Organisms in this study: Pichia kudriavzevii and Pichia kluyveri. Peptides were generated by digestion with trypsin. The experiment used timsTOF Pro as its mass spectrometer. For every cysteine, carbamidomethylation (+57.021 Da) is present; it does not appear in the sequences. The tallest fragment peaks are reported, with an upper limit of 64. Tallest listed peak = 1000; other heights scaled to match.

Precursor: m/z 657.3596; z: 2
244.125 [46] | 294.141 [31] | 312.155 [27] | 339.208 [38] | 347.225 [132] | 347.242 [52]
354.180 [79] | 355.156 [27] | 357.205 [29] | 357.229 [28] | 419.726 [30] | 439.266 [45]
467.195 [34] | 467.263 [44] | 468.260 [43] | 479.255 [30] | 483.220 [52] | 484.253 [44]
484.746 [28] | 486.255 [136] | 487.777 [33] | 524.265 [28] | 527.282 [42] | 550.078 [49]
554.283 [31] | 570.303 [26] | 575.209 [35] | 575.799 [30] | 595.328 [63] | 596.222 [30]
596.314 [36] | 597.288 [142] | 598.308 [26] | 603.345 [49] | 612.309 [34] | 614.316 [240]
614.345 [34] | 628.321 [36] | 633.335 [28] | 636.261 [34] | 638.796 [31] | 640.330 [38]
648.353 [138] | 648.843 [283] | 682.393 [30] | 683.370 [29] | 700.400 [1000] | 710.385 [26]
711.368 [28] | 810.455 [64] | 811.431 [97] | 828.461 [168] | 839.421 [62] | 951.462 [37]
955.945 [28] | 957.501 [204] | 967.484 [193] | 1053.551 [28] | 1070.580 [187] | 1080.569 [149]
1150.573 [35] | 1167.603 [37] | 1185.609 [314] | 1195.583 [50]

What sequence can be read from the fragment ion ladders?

Precursor: m/z 657.3596; charge: 2+; neutral mass: 1312.705 Da.

y ladder, read from the C-terminal end, beginning with water plus a proton (19.018):
y? 347.225: +328.207 = an open gap
y? 603.345: +256.120 = maybe Q + Q
y? 700.400: +97.055 = P
y? 828.461: +128.061 = Q
y? 957.501: +129.040 = E
y? 1070.580: +113.079 = L/I
y? 1185.609: +115.029 = D
Intact peptide (MH+) less the final y ion: 128.10 = K

For the b series, read from the N-terminus and start from a proton (1.007):
b2 244.125: +243.118 = maybe D + K, or G + W, or R + S; order not shown
b4 486.255: +242.130 = maybe E + L/I, or K + N; order not shown
b5 614.316: +128.061 = Q
b6 711.368: +97.052 = P
b7 839.421: +128.053 = Q
b8 967.484: +128.063 = Q
b9 1080.569: +113.085 = L/I
b10 1167.603: +87.034 = S
How far from the last b ion to MH+ minus water? 128.10 = K

Calculated mass 1312.699 Da; matched peptide KDIEQPQQISK. The masses do not tell L from I, so that choice is not read from the ladders.

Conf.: 0.99
Peak identities: y3 at 347.23 | y5 at 603.35 | y6 at 700.40 | y7 at 828.46 | y8 at 957.50 | y8²⁺ at 479.26 | y9 at 1070.58 | y10 at 1185.61 | b2 at 244.13 | b4 at 486.26 | b5 at 614.32 | b6 at 711.37 | b7 at 839.42 | b8 at 967.48 | b8²⁺ at 484.25 | b9 at 1080.57 | b10 at 1167.60 | y6-H2O at 682.39 | y6-NH3 at 683.37 | y7-H2O at 810.46 | y7-NH3 at 811.43 | y9-NH3 at 1053.55 | y9-NH3²⁺ at 527.28 | b3-H2O at 339.21 | b5-NH3 at 597.29 | b10-NH3 at 1150.57 | b10-NH3²⁺ at 575.80 | parent-H2O²⁺ at 648.35 | parent-NH3²⁺ at 648.84 | QPQ internal at 354.18 | PQQI internal at 467.26 | EQPQ internal at 483.22